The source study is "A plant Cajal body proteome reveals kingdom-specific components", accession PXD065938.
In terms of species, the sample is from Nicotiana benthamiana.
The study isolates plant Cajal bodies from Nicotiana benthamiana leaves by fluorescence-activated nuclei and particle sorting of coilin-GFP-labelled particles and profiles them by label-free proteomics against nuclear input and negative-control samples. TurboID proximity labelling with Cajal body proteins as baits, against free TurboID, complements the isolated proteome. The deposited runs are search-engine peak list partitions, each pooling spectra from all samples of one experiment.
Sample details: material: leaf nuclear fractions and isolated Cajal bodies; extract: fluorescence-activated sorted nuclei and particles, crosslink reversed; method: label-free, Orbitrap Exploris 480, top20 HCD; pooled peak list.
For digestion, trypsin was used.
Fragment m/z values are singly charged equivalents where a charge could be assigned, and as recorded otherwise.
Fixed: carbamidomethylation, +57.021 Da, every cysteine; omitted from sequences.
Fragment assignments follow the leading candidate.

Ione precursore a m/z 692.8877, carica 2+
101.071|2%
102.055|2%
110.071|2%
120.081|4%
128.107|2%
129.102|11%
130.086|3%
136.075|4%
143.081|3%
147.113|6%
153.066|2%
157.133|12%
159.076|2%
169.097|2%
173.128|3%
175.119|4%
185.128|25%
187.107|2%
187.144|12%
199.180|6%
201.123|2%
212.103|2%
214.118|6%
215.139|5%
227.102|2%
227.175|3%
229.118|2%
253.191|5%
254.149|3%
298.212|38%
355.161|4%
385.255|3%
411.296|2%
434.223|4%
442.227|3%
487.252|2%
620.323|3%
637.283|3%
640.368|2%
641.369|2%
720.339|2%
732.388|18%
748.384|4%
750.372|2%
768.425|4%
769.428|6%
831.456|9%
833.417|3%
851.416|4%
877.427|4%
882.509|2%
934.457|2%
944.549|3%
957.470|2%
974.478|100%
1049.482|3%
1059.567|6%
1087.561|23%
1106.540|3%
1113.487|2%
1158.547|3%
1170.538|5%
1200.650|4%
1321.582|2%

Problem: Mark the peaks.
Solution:
ion	m/z
y9	974.478
b3	298.212
b2	185.128
y10	1087.561
a2	157.133
y1-H2O	129.102
y1	147.113
internal-II-CO	199.180
y11	1200.650
y4	434.223
internal-PEQ	355.161
y7	748.384
y8	877.427
internal-II	227.175
y1-NH3	130.086
y6	620.323
b4	411.296
imm E	102.055
imm Q	101.071
internal-PE	227.102
internal-AS	159.076
internal-SV	187.107
internal-SV-H2O	169.097

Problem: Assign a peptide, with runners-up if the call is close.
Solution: AIILPEQSVASEK
ID confidence: 99%
Other contenders: -